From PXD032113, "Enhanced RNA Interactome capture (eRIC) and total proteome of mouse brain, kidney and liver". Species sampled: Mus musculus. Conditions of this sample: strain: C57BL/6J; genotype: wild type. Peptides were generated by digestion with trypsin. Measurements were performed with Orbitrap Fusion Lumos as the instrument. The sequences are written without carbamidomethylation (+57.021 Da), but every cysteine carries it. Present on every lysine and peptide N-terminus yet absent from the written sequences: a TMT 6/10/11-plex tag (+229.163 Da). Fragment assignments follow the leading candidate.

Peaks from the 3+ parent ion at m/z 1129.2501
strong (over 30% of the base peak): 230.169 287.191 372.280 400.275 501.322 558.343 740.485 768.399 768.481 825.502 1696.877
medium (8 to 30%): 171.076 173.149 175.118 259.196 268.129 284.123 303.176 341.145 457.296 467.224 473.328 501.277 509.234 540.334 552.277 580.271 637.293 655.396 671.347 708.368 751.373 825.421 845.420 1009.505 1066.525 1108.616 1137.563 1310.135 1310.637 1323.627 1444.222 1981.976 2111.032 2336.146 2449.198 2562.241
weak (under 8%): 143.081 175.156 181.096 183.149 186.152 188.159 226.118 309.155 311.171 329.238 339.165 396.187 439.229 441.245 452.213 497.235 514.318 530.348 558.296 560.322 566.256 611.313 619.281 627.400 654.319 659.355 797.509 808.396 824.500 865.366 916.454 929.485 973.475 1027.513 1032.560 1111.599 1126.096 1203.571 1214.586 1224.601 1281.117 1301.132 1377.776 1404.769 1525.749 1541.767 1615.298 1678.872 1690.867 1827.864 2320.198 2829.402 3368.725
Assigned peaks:
m/z 175.118: y1
m/z 303.176: y3
m/z 501.277: y5
m/z 558.296: y6
m/z 671.347: y7
m/z 768.399: y8
m/z 825.421: y9
m/z 1009.505: y11
m/z 1066.525: y12
m/z 1137.563: y13
m/z 1323.627: y15
m/z 1224.601: y25^2+
m/z 1281.117: y26^2+
m/z 287.191: b1
m/z 400.275: b2
m/z 501.322: b3
m/z 558.343: b4
m/z 655.396: b5
m/z 768.481: b6
m/z 825.502: b7
m/z 1108.616: b10
m/z 2320.198: b21
m/z 654.319: y7-NH3
m/z 751.373: y8-NH3
m/z 808.396: y9-NH3
m/z 1541.767: y32-NH3^2+
m/z 540.334: b4-H2O
m/z 259.196: a1
m/z 372.280: a2
m/z 473.328: a3
m/z 530.348: a4
m/z 627.400: a5
m/z 740.485: a6
m/z 797.509: a7
m/z 143.081: GP[+15.9949]-CO internal
m/z 171.076: GP[+15.9949] internal
m/z 226.118: AGP internal
m/z 268.129: GPP[+15.9949] internal
m/z 284.123: GP[+15.9949]P[+15.9949] internal
m/z 339.165: PSGP internal
m/z 341.145: GP[+15.9949]P[+15.9949]G internal
m/z 452.213: PSGPP[+15.9949] internal
m/z 497.235: P[+15.9949]GPTGA internal
m/z 509.234: PSGPP[+15.9949]G internal
m/z 659.355: DKGE internal
m/z 230.169: cleaved tag
Ranked matches:
#1 GLTGPIGP[+15.9949]P[+15.9949]GP[+15.9949]AGAP[+15.9949]GDKGEAGPSGPP[+15.9949]GPTGAR (prob. 75%)
Neutral mass: 3384.728 Da